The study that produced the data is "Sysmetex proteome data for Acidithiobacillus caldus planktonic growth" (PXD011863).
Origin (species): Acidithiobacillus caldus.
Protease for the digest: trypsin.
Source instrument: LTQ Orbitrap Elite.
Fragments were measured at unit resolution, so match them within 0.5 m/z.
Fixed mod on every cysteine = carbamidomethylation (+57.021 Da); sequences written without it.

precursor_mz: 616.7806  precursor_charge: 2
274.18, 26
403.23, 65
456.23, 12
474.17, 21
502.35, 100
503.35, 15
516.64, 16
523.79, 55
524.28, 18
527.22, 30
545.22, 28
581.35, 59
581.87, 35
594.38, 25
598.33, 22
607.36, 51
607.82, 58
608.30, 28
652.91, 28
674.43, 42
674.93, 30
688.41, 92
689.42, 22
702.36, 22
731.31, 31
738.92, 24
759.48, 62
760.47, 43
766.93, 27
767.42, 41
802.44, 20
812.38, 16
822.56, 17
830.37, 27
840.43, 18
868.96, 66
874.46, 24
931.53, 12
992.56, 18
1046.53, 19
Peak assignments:
ion	m/z
y4	502.35
y5	688.41
y3	403.23
y6	759.48
y10 2+	581.35
p-H2O 2+	607.82
y9 2+	523.79
b7	731.31
b6-H2O	527.22
b6	545.22
b8	830.37
y2 or a3	274.18
y7	874.46
y5 iso1	689.42
b5	474.17
y9	1046.53
b8-H2O	812.38
y4 iso1	503.35
y8	931.53
b5-H2O	456.23
Rank 1: ADN[Deamidated]GDAWVEVR - 99%
Elemental formula: C52H77N15O20
Precursor error: -0.2 ppm
Explained intensity: 57%
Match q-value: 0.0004
From protein: Chaperone protein DnaK (dnaK, A0A1E7YMD0)
Precursor neutral mass: 1231.547 Da
Order taken from the database: E9-R11